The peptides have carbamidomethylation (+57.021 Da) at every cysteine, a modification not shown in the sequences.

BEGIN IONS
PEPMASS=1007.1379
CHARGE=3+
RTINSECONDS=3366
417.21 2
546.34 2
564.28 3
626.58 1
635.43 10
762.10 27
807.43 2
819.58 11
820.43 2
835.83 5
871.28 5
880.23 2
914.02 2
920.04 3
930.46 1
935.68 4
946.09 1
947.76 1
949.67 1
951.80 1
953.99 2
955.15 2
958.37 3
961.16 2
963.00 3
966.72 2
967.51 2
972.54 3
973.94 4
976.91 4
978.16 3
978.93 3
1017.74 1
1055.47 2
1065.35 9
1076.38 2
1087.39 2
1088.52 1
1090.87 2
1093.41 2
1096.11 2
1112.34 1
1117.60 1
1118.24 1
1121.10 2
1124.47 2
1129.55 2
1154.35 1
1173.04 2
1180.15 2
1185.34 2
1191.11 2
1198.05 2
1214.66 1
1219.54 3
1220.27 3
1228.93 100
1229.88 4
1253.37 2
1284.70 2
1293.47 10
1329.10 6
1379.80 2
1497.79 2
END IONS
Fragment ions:
ion	m/z
b5-H2O+	546.34
b5+	564.28
y12++	635.43
y15++	762.10
y24+++	819.58
y17++	871.28
y18++	935.68
y21++	1065.35
y22++	1129.55
y23++	1180.15
y24-H2O++	1219.54
y24++	1228.93
y25++	1293.47
b14+	1497.79
Leading candidate: DFTAEPTEN[Deamidated]GSEAFPGVPSPTRAEGEAVR (moderate, 75%); something else (very low, 25%)

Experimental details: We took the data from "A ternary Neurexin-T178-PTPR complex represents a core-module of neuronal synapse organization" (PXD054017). Species listed for the study: Mus musculus and Rattus norvegicus. Experimental condition: material: brain membrane fraction; treatment: affinity purification with anti-RTN4R; method: Orbitrap Elite, CID top10. Cleaved with trypsin. Fragment tolerance: 0.5 m/z.